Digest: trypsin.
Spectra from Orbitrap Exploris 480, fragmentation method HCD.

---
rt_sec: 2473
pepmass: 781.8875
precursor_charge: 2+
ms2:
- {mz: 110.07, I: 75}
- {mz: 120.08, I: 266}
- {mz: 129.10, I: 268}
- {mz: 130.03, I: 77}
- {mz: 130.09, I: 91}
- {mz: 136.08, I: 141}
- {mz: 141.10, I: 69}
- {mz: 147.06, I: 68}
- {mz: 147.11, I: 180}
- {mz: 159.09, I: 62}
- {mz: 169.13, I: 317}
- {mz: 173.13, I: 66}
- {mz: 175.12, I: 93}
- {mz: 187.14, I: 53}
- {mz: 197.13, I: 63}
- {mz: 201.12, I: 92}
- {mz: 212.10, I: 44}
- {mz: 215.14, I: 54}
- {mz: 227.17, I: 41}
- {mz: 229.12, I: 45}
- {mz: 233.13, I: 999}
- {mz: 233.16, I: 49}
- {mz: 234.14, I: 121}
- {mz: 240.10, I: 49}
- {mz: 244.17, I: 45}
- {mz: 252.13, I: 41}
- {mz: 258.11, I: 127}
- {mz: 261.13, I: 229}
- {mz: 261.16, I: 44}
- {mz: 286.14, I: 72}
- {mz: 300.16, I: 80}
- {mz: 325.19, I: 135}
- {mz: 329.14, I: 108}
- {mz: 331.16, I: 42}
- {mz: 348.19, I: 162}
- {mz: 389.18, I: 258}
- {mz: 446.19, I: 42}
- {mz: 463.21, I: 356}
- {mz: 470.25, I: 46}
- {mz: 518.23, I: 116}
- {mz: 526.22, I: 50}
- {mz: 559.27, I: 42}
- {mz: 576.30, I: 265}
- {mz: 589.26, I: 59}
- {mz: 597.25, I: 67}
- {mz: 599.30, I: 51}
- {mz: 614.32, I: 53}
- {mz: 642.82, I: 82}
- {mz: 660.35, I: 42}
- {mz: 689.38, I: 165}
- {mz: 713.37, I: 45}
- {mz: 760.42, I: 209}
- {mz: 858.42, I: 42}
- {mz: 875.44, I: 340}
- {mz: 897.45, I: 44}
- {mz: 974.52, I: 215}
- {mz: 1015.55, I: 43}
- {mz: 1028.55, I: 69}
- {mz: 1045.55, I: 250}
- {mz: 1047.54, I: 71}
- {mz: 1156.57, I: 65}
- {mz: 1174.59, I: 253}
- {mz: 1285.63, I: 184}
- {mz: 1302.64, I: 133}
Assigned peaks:
- a2, 233.13
- y4, 463.21
- y8, 875.44
- y1-18, 129.10
- y5, 576.30
- b3, 389.18
- y11, 1174.59
- y10, 1045.55
- b2, 261.13
- y9, 974.52
- y7, 760.42
- y12-17, 1285.63
- y1, 147.11
- y6, 689.38
- y3, 348.19
- b3-64, 325.19
- y12, 1302.64
- int(QE), 258.11
- y2, 234.14
- b4, 518.23
- int(QEA), 329.14
- int(ID-28), 201.12
- y1-17, 130.09
- y12-18^2+, 642.82
- int(EAV), 300.16
- int(AVD), 286.14
- b2-64, 197.13
- b5, 589.26
- int(QE-18), 240.10
- int(ID), 229.12
- y4-17, 446.19
- y8-17, 858.42
- y5-17, 559.27
- y3-17, 331.16
- int(LI), 227.17
Peptide candidates:
1) M(+15.99)IQEAVDALIDNSK	99%
Modified residues: oxidation on M1 | Chemical formula: C65H111N17O25S | Calculated monoisotopic mass: 1561.7658 Da | Precursor error: -3.4 ppm | Intensity explained: 73% | Cleavages seen: 12 of 13 | Neutral mass: 1561.760 Da